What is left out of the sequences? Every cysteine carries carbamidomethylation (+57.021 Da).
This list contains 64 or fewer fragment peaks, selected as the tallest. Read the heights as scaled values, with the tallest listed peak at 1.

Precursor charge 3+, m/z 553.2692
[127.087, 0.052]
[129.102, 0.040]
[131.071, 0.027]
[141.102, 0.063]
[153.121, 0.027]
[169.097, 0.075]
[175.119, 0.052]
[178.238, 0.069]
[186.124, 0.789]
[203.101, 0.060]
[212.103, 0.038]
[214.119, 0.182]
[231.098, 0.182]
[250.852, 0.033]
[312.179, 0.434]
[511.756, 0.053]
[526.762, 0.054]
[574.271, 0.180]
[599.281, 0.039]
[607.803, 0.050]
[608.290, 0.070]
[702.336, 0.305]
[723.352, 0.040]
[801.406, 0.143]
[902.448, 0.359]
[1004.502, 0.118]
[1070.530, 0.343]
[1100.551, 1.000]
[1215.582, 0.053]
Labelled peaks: y(1) +R 175.119, y(2) +H 312.179, y(4) +FD 574.271, y(5) +Q 702.336, y(6) +V 801.406, y(7) +T 902.448, y(9) +PT 1100.551, y(10)^2 +N 607.803, b(2) +NV 214.119, y(10)-NH3^2 599.281, a(2) 186.124, int. NP 212.103, int. TE 231.098
Match: NVTENPTTVQFDHR
How sure: very high, 99%
PTMs: none
Cleavages seen: 9 of 13
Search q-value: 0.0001
Residues the ladder does not order: N1-V2, T3-E4, P6-T7, F11-D12

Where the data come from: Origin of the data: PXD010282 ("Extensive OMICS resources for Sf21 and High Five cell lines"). The study covers Spodoptera frugiperda and Trichoplusia ni. Conditions of this sample: strain: High Five; material: cells; extract: tryptic peptides, high pH reversed-phase prefractionated; method: MaxQuant Andromeda peak list, HCD FTMS. Protease used: trypsin. Charge deconvolution was applied to those fragments whose charge was readable.